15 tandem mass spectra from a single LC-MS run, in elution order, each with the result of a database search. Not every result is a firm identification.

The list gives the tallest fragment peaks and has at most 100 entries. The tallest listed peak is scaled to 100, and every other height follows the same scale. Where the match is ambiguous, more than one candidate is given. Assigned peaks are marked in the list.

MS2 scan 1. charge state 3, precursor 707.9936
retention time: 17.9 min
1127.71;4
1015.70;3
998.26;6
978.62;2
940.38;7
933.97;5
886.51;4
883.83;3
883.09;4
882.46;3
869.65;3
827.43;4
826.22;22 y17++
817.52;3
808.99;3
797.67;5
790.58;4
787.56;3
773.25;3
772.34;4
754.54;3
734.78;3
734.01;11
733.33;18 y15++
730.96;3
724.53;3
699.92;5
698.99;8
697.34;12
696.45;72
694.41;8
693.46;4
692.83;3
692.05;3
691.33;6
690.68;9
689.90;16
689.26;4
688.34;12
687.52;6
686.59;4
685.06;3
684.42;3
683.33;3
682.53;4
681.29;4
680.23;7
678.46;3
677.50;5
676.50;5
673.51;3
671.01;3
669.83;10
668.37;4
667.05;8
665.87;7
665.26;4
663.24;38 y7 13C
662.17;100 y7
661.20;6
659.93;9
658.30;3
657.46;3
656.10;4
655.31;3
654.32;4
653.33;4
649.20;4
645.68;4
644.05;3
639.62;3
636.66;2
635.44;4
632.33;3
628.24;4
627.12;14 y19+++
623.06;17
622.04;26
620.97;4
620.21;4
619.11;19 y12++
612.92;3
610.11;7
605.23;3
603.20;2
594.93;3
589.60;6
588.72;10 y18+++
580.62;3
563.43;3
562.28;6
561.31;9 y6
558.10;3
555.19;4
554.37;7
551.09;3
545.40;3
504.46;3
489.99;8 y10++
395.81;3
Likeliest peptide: QDDLGKGGN[Deamidated]EESTKTGNAGSR
Confidence in the match: 0.95
Other candidates: none
Calculated monoisotopic mass: 2120.9570 Da

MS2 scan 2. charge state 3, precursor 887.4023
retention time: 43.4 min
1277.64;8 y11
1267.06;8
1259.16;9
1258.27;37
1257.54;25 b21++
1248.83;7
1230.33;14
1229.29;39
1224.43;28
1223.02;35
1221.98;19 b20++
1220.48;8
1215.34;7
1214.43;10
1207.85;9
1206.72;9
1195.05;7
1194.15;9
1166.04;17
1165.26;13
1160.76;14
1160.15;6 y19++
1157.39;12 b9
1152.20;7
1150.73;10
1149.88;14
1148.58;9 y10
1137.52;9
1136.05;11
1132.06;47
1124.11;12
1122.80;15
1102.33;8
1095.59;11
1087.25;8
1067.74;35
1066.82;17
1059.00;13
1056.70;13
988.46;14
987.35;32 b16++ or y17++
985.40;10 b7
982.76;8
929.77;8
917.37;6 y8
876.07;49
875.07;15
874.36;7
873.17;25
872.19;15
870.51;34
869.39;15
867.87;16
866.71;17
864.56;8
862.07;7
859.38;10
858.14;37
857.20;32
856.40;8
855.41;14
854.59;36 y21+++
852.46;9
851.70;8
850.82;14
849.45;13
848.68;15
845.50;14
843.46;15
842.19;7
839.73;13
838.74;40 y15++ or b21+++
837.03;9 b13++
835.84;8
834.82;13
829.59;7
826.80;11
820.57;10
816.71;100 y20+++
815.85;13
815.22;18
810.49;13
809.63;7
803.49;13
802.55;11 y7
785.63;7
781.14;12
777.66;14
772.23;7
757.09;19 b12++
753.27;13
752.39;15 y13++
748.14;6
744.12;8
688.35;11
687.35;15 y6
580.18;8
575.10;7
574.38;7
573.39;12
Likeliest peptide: VNKE[Carbamidomethyl]C[Carbamidomethyl]C[Carbamidomethyl]HGDLLEC[Carbamidomethyl]ADDRAELAK
Confidence in the match: 0.30
Other candidates: [Carbamidomethyl]-VNKEC[Carbamidomethyl]C[Carbamidomethyl]HGDLLEC[Carbamidomethyl]ADDRAELAK - 0.20; VNK[Carbamidomethyl]EC[Carbamidomethyl]C[Carbamidomethyl]HGDLLEC[Carbamidomethyl]ADDRAELAK - 0.15; VNKEC[Carbamidomethyl]C[Carbamidomethyl]H[Carbamidomethyl]GDLLEC[Carbamidomethyl]ADDRAELAK - 0.10
These differ only in where the modification sits.

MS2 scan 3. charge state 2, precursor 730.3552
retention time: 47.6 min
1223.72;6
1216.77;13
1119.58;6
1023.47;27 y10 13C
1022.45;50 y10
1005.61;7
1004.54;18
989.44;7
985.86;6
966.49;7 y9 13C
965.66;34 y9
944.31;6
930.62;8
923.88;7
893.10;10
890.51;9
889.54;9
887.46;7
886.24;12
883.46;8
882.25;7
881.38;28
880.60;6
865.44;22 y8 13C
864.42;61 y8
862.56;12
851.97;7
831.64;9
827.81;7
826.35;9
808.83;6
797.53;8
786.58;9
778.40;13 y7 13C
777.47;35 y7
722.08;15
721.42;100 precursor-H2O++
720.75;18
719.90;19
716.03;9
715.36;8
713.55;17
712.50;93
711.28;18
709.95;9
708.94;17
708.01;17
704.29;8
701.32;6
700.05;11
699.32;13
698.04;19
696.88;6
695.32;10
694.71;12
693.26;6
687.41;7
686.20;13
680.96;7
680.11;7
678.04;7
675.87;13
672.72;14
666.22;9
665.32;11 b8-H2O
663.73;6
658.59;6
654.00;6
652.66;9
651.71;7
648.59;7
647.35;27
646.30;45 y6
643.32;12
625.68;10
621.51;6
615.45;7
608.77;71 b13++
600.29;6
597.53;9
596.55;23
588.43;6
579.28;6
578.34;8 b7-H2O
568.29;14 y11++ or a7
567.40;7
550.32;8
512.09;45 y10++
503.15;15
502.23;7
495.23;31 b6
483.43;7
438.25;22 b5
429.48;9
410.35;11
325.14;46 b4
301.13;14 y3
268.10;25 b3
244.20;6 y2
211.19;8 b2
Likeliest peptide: LN[Ammonia-loss]GGLGTSMGC[Carbamidomethyl]KGPK
Confidence in the match: 0.70
Other candidates: none

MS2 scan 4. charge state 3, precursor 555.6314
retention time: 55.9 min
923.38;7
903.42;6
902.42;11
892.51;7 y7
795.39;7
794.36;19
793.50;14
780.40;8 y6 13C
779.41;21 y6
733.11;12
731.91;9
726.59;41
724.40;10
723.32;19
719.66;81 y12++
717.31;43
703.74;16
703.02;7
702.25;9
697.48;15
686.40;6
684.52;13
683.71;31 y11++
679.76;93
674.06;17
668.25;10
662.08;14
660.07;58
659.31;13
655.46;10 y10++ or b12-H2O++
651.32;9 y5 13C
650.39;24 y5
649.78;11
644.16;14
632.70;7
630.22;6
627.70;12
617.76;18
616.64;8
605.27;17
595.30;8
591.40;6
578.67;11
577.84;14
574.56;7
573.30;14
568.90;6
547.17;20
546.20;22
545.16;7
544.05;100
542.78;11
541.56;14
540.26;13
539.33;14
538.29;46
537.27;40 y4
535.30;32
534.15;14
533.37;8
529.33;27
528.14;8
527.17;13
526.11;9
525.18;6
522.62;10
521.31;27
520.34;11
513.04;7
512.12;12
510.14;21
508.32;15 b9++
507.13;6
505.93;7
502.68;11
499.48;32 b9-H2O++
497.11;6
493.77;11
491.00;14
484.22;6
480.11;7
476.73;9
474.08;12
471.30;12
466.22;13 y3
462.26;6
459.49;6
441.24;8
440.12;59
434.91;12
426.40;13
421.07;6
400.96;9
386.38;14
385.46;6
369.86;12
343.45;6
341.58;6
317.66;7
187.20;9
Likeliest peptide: QVAGTMK[Carbamidomethyl]LELAQYR
Confidence in the match: 0.50
Other candidates: QVAGTM[Carbamidomethyl]KLELAQYR - 0.20
These differ only in where the modification sits.

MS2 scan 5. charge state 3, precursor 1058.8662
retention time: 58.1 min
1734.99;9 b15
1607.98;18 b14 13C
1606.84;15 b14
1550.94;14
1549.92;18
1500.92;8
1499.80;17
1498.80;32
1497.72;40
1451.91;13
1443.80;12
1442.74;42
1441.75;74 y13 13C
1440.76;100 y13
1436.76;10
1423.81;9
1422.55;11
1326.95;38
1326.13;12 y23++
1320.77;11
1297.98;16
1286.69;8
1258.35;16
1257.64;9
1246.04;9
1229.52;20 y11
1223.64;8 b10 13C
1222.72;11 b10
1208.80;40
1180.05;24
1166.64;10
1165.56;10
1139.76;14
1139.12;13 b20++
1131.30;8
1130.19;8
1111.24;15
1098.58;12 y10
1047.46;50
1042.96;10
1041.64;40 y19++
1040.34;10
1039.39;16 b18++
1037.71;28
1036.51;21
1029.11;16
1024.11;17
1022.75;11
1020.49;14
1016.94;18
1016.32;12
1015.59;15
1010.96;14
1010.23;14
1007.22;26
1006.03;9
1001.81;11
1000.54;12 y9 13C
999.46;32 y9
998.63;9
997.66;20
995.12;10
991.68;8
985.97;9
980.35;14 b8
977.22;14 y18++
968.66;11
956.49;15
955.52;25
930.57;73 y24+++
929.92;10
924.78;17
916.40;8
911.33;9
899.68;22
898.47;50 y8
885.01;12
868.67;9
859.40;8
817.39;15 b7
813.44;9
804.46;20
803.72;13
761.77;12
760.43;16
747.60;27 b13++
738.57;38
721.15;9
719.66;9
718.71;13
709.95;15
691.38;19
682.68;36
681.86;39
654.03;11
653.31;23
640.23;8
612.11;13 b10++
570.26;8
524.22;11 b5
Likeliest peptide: ALSDHH[Carbamidomethyl]VYLEGTLLKPNMVTPGHAC[Carbamidomethyl]TQK
Confidence in the match: 0.40
Other candidates: ALSDHHVYLEGTLLK[Carbamidomethyl]PNMVTPGHAC[Carbamidomethyl]TQK - 0.10; ALSDHHVYLE[Carbamidomethyl]GTLLKPNMVTPGHAC[Carbamidomethyl]TQK - 0.05
These differ only in where the modification sits.

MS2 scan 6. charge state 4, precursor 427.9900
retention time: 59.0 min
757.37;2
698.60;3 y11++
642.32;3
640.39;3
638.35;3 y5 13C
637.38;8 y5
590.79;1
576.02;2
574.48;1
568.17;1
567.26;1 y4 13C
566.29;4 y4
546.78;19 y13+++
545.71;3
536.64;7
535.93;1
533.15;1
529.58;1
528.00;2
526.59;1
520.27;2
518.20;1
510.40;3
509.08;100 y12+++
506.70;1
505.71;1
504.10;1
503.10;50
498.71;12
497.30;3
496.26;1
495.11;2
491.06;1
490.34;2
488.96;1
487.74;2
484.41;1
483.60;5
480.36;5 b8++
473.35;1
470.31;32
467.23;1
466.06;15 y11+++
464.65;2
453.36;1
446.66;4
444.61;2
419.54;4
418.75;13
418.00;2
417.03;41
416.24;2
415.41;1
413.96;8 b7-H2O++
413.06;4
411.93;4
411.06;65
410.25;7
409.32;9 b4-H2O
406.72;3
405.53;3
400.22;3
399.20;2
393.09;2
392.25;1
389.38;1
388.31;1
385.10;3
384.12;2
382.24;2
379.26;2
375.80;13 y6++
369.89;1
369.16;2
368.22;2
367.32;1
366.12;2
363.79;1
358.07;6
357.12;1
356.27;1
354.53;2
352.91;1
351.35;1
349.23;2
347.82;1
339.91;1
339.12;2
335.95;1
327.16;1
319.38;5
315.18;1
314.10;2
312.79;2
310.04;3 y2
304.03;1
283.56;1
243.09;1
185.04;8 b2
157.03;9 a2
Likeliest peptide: ALELFRNDIAAK[Carbamidomethyl]YK
Confidence in the match: 0.60
Other candidates: ALELFRNDIAAKYK[Carbamidomethyl] - 0.20
These differ only in where the modification sits.

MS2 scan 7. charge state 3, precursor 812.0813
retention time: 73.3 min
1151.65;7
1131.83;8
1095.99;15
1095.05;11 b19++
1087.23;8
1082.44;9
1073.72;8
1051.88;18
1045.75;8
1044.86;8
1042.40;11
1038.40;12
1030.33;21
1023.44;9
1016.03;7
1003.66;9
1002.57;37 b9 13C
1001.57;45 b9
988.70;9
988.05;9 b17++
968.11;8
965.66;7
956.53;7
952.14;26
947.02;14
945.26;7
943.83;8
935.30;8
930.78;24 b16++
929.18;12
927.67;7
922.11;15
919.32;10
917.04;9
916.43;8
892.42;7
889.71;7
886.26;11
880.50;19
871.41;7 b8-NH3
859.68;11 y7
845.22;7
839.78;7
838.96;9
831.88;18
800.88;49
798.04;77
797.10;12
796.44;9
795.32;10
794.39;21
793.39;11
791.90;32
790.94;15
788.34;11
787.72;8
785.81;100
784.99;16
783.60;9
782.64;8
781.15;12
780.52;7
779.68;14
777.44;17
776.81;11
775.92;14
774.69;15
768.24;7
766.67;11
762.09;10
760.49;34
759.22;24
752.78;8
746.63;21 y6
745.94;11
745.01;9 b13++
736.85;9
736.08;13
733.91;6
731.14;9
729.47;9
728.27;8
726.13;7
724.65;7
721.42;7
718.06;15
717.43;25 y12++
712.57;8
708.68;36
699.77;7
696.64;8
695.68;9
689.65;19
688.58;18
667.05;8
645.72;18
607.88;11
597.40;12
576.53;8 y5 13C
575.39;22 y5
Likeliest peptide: YAGLKPEELPTC[Carbamidomethyl]ESLK[Carbamyl]DTIAR
Confidence in the match: 0.40
Other candidates: none

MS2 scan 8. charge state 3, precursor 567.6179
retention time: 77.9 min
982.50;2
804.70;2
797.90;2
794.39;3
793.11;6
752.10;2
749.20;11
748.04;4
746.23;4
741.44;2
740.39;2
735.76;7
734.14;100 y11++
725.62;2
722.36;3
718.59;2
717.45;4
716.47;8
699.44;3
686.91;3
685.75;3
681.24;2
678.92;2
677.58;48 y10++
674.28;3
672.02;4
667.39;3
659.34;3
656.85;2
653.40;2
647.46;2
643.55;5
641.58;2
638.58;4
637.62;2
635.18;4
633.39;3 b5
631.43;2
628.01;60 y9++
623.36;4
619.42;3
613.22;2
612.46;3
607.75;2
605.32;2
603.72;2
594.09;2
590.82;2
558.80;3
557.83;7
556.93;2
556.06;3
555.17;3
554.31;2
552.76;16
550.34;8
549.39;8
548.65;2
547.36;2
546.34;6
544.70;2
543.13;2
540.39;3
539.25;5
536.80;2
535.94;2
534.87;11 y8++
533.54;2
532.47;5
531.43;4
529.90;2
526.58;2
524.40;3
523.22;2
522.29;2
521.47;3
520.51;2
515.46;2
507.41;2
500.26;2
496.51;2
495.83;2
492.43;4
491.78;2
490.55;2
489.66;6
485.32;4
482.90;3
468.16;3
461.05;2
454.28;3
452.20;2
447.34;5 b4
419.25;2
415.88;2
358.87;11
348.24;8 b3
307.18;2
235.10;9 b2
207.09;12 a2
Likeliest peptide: SFLVWVNE[Carbamidomethyl]EDHLR
Confidence in the match: 0.35
Other candidates: SFLVWVNEE[Carbamidomethyl]DHLR - 0.35
These differ only in where the modification sits.

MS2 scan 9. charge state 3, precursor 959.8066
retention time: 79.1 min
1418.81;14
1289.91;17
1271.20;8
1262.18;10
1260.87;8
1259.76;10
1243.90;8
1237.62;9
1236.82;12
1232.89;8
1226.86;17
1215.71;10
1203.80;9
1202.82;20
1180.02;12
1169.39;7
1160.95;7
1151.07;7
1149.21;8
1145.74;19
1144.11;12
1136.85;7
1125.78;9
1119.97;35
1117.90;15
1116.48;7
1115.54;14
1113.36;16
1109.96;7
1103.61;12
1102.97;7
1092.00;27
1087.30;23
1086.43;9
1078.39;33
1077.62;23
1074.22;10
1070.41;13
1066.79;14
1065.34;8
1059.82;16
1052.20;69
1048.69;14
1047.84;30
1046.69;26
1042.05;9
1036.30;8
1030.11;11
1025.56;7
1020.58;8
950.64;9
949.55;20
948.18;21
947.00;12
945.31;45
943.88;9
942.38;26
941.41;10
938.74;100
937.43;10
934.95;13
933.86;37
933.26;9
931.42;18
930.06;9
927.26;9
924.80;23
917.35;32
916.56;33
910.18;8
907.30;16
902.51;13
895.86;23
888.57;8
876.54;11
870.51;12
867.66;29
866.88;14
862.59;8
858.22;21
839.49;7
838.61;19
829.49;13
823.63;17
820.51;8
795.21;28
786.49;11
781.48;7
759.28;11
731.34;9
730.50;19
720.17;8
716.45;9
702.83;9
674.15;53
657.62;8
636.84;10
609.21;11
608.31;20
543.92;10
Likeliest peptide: none found

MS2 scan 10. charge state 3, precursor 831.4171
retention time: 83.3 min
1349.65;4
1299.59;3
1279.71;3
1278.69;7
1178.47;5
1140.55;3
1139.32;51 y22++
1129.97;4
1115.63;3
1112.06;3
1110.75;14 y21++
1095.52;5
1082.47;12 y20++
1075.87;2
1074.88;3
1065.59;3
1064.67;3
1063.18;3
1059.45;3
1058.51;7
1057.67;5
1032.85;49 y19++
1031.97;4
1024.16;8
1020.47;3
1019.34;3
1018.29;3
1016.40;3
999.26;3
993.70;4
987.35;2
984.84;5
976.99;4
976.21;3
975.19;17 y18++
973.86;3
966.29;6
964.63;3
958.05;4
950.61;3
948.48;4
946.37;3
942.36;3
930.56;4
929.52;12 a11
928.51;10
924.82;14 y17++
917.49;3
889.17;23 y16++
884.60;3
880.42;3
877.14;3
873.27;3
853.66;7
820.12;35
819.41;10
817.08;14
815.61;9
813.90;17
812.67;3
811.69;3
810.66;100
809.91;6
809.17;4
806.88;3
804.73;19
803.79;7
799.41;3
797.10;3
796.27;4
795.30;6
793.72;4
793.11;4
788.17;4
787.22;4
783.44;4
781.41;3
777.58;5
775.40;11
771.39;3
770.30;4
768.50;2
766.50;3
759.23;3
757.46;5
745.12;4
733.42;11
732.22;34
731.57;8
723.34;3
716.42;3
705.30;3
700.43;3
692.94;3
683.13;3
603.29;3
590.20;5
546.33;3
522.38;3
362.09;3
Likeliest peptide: [Carbamidomethyl]-GTGGVDTAAVADVYDISNIDRIGR
Confidence in the match: 0.60
Other candidates: none

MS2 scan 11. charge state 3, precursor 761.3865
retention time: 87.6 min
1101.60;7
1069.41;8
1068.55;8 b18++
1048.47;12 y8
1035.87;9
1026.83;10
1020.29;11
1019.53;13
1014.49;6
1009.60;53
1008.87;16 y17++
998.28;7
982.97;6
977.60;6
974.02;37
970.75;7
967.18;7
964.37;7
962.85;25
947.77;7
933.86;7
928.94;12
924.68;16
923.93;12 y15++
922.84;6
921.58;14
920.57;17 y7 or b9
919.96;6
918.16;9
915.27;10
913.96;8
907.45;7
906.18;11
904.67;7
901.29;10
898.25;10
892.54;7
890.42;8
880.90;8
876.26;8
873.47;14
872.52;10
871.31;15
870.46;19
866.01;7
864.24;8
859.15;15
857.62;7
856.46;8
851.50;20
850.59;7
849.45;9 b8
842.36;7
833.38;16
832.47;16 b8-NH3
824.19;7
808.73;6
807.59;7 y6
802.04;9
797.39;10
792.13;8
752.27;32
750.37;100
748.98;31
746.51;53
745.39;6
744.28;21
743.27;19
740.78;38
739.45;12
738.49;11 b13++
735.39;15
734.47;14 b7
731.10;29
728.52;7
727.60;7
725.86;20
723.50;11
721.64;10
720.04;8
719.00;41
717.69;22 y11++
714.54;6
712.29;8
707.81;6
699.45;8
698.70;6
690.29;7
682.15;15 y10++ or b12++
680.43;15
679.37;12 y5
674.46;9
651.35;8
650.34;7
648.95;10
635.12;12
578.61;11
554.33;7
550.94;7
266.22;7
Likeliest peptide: AH[Carbamidomethyl]AVAQVDAWQQLQTFFHK
Confidence in the match: 0.25
Other candidates: [Carbamidomethyl]-AHAVAQVDAWQQLQTFFHK - 0.10
These differ only in where the modification sits.

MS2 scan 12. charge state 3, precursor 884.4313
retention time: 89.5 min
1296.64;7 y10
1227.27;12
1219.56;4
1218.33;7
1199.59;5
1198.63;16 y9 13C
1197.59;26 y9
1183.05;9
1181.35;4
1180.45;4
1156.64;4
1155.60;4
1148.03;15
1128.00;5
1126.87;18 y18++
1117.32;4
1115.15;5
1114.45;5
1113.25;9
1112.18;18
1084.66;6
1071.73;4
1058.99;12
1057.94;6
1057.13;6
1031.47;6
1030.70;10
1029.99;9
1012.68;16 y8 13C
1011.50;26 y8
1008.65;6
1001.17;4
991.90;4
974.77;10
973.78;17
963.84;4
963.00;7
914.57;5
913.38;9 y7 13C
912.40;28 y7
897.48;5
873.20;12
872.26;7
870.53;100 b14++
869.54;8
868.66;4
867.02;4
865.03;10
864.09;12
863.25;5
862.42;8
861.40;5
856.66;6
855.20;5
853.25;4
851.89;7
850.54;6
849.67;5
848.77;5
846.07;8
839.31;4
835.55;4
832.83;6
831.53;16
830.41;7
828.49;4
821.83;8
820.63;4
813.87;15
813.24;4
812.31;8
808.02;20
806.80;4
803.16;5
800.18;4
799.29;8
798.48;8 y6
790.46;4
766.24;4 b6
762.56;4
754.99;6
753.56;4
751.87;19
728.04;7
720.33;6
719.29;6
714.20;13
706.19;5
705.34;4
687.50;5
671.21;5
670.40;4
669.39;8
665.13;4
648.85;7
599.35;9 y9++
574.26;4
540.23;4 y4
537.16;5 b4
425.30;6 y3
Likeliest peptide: [Carbamyl]-GIWHNDNKSFLVWVNEEDHLR
Confidence in the match: 0.80
Other candidates: none

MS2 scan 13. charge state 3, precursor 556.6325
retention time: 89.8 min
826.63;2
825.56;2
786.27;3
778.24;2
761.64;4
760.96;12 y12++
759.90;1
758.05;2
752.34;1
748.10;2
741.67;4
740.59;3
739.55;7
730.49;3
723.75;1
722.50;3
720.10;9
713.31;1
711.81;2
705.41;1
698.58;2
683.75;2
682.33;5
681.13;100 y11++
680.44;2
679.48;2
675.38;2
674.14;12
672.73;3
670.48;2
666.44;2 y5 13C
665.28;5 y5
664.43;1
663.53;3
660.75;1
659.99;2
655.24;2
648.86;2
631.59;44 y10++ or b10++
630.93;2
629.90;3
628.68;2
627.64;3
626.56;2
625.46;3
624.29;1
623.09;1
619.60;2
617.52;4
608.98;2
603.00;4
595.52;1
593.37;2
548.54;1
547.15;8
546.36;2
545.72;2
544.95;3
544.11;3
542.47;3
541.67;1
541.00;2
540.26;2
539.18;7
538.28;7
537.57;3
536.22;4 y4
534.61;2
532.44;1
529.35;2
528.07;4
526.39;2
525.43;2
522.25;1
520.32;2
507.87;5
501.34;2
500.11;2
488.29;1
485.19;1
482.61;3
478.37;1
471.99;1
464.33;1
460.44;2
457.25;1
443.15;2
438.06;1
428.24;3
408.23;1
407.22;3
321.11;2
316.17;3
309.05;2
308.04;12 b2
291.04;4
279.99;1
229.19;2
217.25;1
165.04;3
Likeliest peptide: FC[Carbamidomethyl]VGLQK[Carbamidomethyl]IEEIFK
Confidence in the match: 0.55
Other candidates: FC[Carbamidomethyl]VGLQKIEE[Carbamidomethyl]IFK - 0.15
These differ only in where the modification sits.

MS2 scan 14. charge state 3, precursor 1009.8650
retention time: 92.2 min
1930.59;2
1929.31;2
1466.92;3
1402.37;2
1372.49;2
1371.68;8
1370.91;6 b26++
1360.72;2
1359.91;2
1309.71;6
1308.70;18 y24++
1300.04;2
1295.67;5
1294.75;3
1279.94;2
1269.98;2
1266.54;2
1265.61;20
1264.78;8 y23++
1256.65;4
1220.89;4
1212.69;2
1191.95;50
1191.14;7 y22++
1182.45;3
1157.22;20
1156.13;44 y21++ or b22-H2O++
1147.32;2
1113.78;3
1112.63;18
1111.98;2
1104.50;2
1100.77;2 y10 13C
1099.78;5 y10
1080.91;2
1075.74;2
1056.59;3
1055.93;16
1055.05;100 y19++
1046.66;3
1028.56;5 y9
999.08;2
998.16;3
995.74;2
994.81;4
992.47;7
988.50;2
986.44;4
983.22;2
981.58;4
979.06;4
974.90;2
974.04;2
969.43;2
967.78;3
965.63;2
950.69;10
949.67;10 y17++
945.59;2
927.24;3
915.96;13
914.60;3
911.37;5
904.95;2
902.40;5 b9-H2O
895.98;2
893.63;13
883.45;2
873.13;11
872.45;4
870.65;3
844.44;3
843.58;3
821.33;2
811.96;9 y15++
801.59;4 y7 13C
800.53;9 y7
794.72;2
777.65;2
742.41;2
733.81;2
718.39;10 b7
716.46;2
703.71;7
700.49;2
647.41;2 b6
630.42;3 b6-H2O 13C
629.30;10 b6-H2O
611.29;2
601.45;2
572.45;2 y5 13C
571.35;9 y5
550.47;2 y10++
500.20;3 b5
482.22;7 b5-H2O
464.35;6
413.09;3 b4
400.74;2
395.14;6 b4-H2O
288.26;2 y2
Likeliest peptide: EAT[Dehydrated]ESFASDPILYRPVAVALDTKGPEIR
Confidence in the match: 0.45
Other candidates: E[Dehydrated]ATESFASDPILYRPVAVALDTKGPEIR - 0.30; EATE[Dehydrated]SFASDPILYRPVAVALDTKGPEIR - 0.15
These differ only in where the modification sits.

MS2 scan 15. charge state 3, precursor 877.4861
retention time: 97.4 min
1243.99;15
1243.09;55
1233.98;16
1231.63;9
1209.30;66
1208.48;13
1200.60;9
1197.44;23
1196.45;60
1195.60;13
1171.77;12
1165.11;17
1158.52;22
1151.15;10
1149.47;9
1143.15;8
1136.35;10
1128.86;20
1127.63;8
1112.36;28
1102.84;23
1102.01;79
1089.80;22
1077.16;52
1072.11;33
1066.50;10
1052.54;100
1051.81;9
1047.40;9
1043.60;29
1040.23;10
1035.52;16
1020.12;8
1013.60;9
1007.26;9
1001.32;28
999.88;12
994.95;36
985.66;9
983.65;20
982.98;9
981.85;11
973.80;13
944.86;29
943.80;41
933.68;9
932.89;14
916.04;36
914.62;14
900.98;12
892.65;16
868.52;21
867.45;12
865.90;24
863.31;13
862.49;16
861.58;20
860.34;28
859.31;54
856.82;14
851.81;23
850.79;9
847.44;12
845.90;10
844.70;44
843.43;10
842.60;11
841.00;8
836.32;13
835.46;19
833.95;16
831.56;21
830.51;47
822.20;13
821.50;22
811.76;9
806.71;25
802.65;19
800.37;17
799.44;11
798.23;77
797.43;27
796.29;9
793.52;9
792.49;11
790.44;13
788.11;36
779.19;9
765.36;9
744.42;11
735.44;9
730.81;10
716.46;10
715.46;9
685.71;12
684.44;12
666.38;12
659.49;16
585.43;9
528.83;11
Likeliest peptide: unidentified

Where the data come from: The sample analysed here came from Mus musculus. The sample: strain: C57BL/6J; material: soleus muscle; treatment: hypergravity. The sample was digested using trypsin. Instrument for these spectra: LTQ Orbitrap Elite. Low-resolution MS/MS; allow 0.5 m/z on fragment masses.